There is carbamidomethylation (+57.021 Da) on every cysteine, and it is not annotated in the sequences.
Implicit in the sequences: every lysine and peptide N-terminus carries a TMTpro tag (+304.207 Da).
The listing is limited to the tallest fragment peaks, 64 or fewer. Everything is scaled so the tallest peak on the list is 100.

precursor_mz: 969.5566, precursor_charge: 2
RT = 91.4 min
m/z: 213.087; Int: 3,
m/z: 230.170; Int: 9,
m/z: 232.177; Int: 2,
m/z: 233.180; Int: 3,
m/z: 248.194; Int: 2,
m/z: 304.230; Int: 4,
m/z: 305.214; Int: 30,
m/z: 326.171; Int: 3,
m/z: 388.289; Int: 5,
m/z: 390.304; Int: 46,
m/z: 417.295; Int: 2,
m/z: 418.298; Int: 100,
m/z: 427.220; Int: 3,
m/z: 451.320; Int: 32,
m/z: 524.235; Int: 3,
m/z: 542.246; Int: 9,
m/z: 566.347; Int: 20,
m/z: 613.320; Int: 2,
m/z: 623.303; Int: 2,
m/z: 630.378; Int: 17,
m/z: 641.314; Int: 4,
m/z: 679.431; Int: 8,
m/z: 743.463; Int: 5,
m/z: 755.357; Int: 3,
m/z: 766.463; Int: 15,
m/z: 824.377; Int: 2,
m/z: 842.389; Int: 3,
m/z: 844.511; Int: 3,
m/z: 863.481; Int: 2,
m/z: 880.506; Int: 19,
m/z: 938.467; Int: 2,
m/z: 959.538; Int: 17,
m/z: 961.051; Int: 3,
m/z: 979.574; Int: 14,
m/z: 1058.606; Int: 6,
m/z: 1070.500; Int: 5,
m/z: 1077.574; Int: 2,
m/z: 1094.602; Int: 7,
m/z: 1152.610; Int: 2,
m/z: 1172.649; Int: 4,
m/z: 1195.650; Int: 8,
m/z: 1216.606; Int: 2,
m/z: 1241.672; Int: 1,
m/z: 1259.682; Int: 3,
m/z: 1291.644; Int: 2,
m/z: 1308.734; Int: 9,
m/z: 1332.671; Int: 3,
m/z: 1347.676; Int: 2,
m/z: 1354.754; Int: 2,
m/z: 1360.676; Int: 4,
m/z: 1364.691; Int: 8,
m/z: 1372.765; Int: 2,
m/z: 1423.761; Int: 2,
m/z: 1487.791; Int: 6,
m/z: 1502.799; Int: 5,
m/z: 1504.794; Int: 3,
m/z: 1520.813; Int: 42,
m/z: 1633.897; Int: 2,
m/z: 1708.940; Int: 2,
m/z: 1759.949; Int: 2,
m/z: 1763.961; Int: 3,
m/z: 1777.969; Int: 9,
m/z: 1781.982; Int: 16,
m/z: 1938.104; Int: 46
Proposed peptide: IPDLTDVNSIDK - 99%
Mods: only the fixed ones | Calculated mass: 1937.0967 Da | Error: +1.0 ppm | Bond coverage: 11 of 11 | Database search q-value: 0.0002 | Protein match: Gamma-aminobutyric acid receptor subunit beta-1 (Gabrb1, P15431) | Position in protein: 440-451 | Order not fixed by the main ion series: none
Annotation: y1 = 451.32; y2 = 566.35; y3 = 679.43; y4 = 766.46; y5 = 880.51; y6 = 979.57; y7 = 1094.60; y8 = 1195.65; y9 = 1308.73; y10 = 1423.76; y11 = 1520.81; b1 = 418.30; b3 = 630.38; b4 = 743.46; b5 = 844.51; b6 = 959.54; b7 = 1058.61; b8 = 1172.65; b9 = 1259.68; b10 = 1372.77; b11 = 1487.79; y5-NH3 = 863.48; y7-NH3 = 1077.57; y11-H2O = 1502.80; b9-H2O = 1241.67; b10-H2O = 1354.75; a1 = 390.30; prec-NH3 2+ = 961.05; prec = 1938.10; int(PD) = 213.09; int(PDL) = 326.17; int(PDLT) = 427.22; int(PDLTD) = 542.25; int(PDLTDV) = 641.31; intact tag = 305.21

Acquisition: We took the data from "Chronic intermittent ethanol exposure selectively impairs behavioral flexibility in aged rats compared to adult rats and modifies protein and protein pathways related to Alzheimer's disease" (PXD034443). The origin of the sample is Rattus norvegicus. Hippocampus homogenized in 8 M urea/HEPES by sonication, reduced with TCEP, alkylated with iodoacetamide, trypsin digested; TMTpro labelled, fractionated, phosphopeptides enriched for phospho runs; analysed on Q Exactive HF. Experimental condition: material: hippocampus; time: young adult (8 weeks old at start); tmt mix: ethanol gavage and water gavage rats; fraction: 2. The digest was prepared with trypsin. Tandem mass spectra were obtained on Q Exactive HF.